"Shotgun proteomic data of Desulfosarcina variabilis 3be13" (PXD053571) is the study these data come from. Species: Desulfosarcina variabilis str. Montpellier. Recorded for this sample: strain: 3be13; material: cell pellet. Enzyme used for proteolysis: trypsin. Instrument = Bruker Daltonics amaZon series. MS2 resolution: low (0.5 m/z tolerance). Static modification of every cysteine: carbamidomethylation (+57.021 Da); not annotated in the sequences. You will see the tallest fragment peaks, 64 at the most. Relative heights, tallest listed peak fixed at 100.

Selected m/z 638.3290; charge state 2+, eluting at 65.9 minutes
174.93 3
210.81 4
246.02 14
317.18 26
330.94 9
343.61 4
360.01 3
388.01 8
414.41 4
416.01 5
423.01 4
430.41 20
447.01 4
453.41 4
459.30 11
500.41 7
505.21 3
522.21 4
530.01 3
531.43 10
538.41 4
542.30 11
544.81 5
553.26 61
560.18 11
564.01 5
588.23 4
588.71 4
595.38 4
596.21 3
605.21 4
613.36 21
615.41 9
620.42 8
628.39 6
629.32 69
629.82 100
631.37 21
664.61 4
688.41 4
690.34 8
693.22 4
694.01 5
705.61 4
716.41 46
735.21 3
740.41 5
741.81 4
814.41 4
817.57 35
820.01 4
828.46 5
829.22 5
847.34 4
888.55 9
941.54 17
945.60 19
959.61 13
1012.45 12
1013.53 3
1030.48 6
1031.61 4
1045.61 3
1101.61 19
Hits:
1) GLCGATANTIAAR 99%
PTMs: only the fixed ones
Elemental formula: C51H90N18O18S
Calculated mass: 1274.6401 Da
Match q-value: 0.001
Observed mass: 1274.643 Da
Stretches of unproven order: G1-L2
Labelled peaks: precursor-H2O^2+ at 629.82, y11^2+ at 553.26, y7 at 716.41, y8 at 817.57, y3 at 317.18, b7-H2O at 613.36, b7 at 631.37, y4 at 430.41, y10 at 945.60, b12 at 1101.61, b10-H2O at 941.54, y2 at 246.02, b10 at 959.61, b11-H2O at 1012.45, b6 at 560.18, b5 at 459.30, b6-H2O at 542.30, y5 at 531.43, b3 at 330.94, y9 at 888.55, b11 at 1030.48, y6-NH3 at 628.39, b9-H2O at 828.46, b11 M+1 at 1031.61